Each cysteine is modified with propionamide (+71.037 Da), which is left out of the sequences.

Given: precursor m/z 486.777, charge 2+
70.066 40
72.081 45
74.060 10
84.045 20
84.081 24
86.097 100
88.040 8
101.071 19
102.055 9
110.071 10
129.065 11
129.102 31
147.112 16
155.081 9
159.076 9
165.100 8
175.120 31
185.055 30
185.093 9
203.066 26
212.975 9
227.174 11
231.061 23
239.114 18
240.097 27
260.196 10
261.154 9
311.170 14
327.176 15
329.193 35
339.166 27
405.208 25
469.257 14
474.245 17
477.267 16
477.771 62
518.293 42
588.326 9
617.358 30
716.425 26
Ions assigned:
86.097  L/I immonium
477.771  parent-H2O^2+
72.081  V immonium
518.293  y(4)
175.120  y(1)
617.358  y(5)
339.166  b(3)-NH3
240.097  b(2)-NH3
716.425  y(6)
405.208  y(3)
84.045  E-H2O immonium
101.071  a(1)
239.114  b(2)-H2O
74.060  T immonium
102.055  E immonium
Call: QQVVLTER - 99%
Mods: none; Chemical formula: C41H73N13O14; Theoretical neutral mass: 971.5400 Da; Explained intensity: 54%; Source protein: Dehydrogenase/reductase SDR family member 12 (DHRS12, A6QP05); Species: Bos taurus; Order taken from the database: T6-E7

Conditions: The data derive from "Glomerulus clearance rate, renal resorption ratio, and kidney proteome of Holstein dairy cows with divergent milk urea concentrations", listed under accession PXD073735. Species sampled: Bos taurus. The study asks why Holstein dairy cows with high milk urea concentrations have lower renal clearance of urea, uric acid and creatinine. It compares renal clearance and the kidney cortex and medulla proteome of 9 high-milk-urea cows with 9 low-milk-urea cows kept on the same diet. The sample: strain: German Holstein; material: kidney cortex and medulla; medium: total mixed ration, 15% crude protein. Proteolysis: trypsin. Instrument = Q Exactive HF.